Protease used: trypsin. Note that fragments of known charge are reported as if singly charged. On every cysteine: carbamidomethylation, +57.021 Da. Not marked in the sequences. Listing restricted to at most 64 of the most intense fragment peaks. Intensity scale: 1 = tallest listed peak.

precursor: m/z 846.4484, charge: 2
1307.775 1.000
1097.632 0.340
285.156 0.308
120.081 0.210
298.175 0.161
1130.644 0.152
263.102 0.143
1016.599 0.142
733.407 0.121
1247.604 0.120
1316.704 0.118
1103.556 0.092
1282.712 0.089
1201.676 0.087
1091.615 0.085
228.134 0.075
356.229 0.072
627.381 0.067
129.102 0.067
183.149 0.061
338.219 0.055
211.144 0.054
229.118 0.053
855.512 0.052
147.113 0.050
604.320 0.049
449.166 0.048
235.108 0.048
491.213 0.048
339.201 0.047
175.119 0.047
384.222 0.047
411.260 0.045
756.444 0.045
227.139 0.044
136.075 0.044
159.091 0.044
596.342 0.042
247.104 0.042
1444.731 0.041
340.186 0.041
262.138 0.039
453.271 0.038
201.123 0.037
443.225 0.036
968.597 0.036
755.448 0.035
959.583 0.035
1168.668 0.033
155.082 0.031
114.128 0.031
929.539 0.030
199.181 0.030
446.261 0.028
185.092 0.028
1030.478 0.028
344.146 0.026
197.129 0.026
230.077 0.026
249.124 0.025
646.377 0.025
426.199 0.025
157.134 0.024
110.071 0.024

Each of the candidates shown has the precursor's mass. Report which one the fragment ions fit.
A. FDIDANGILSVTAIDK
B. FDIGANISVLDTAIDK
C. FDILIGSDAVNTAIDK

FDIDANGILSVTAIDK, candidate A.

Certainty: 99%
Assignments:
m/z 120.081: F immonium
m/z 129.102: y1-H2O
m/z 147.113: y1
m/z 235.108: a2
m/z 262.138: y2
m/z 263.102: b2
m/z 285.156: int(NGI)
m/z 344.146: int(DID)
m/z 446.261: y4
m/z 491.213: b4
m/z 646.377: y6
m/z 733.407: y7
m/z 959.583: y9
m/z 1016.599: y10
m/z 1130.644: y11
m/z 1201.676: y12
m/z 1316.704: y13